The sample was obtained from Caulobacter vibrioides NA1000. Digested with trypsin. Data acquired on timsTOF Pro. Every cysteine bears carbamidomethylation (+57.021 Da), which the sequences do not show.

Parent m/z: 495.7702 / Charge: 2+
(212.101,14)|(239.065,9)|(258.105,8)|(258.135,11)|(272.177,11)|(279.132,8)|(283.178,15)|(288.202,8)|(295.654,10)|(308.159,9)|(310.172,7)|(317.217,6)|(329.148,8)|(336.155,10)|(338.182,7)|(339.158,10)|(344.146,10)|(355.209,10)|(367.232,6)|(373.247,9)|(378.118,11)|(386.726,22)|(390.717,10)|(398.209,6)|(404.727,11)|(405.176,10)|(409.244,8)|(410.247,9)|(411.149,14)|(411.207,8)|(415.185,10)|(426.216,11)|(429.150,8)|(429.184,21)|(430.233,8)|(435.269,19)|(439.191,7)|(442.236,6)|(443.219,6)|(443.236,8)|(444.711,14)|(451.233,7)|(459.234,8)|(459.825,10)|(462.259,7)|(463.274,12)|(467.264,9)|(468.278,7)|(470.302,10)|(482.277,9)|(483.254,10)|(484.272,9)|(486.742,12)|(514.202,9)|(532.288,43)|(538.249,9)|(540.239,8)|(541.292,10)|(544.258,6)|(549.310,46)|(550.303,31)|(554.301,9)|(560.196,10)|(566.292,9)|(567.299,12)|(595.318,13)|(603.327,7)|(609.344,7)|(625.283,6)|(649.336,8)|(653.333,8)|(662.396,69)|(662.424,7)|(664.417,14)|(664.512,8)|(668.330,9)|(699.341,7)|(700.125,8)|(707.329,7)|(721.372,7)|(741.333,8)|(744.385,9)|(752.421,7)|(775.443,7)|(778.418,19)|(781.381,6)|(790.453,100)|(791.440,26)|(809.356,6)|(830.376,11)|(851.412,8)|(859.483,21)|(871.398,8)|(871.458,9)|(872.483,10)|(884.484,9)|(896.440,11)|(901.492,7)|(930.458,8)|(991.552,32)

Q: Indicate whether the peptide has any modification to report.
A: No reportable modification.

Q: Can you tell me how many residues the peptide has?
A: It contains 8 residues.

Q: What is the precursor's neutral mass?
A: Result 989.526 Da; calc: (m/z − 1.00728) × 2.

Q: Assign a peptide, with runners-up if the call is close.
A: AEQLNFIR [confident, 99%]

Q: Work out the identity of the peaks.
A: 790.45 (y6), 662.40 (y5), 549.31 (y4), 532.29 (y4-17), 435.27 (y3), 288.20 (y2), 329.15 (b3), 901.49 (y7-18)

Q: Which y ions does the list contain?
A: y2, y3, y4, y5 and y6.

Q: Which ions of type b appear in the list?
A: b3.

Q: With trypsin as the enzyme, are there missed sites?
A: None were missed.

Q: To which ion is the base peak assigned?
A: The peak at m/z 790.453 belongs to y6, i.e. the last 6 residues (QLNFIR), charge 1+.